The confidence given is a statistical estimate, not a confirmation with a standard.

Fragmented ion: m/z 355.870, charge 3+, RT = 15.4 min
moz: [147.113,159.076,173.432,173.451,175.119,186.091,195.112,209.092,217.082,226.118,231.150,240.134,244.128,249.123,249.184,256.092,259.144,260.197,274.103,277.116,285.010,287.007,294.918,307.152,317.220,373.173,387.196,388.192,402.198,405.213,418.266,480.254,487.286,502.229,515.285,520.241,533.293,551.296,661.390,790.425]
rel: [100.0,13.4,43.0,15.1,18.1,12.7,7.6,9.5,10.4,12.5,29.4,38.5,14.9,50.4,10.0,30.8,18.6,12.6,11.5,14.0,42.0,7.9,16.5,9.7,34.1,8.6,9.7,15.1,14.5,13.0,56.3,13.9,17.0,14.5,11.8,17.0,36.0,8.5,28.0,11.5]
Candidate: KFEKDTGIK
How sure: confident
Mods: none
Chemical formula: C48H80N12O15
Theoretical neutral mass: 1064.5866 Da
Explained intensity: 59%
Cleavages seen: 7 of 8
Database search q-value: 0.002
Protein: Maltose/maltodextrin-binding periplasmic protein (malE, P0AEX9)
Position in protein: 52-60
Precursor neutral mass: 1064.588 Da
Order taken from the database: K1-F2
Interpreted peaks:
- 147.11: y1
- 159.08: internal-TG
- 217.08: internal-DT
- 244.13: internal-KD
- 249.12: internal-FE-CO
- 256.09: internal-DTG-H2O
- 259.14: b2-NH3
- 260.20: y2
- 274.10: internal-DTG
- 277.12: internal-FE
- 317.22: y3
- 373.17: internal-EKD
- 402.20: internal-KDTG
- 405.21: b3
- 418.27: y4
- 515.29: y5-H2O
- 520.24: internal-FEKD
- 533.29: y5
- 661.39: y6
- 790.43: y7

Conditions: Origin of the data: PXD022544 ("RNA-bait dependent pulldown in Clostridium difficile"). The material is from Clostridioides difficile 630. RNA-binding proteins of Clostridium difficile strain 630 were captured from cell lysate with biotinylated bait RNAs on streptavidin beads and identified by mass spectrometry. The sample: strain: 630; material: cell lysate; extract: RNA-bait pull-down eluate (streptavidin beads). Protease used: trypsin. MS/MS on Orbitrap Fusion, fragmentation by HCD.